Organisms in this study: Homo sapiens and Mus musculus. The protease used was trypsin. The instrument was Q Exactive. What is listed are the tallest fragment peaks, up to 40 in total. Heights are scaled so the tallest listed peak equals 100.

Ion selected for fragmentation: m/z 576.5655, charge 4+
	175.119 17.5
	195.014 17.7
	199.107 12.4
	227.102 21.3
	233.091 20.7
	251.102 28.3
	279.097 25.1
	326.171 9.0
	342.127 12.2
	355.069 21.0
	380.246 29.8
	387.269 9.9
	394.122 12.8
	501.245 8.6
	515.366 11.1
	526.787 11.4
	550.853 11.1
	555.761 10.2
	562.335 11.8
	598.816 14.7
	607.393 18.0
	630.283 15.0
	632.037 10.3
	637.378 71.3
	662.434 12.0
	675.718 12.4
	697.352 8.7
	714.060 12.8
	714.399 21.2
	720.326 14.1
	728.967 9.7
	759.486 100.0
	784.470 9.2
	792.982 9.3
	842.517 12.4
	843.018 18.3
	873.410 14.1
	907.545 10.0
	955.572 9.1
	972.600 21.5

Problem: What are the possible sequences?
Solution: YDDPEVQKDIKNVPFKIVR
Confidence: confident, 99%

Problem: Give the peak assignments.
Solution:
175.119 → y1+
199.107 → PE-CO internal
227.102 → PE internal
251.102 → a2+
279.097 → b2+
326.171 → PEV internal
342.127 → DPE internal
380.246 → y6++
387.269 → y3+
394.122 → b3+
515.366 → y4+
550.853 → y9++
607.393 → y10++
637.378 → y16+++
662.434 → y5+
675.718 → y17+++
697.352 → PEVQKD internal
714.060 → y18+++
714.399 → y18+++ M+1
759.486 → y6+
784.470 → y13-NH3++
792.982 → y13++
842.517 → y14++
843.018 → y14++ M+1
955.572 → y16++
972.600 → y8+

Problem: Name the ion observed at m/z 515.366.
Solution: The ion y4+ accounts for m/z 515.366: the last 4 residues (KIVR), charge 1+.

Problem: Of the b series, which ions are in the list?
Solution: b2 and b3.

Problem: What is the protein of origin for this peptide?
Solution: Stress-70 protein, mitochondrial (HSPA9, P38646, Homo sapiens), residues 128 to 146.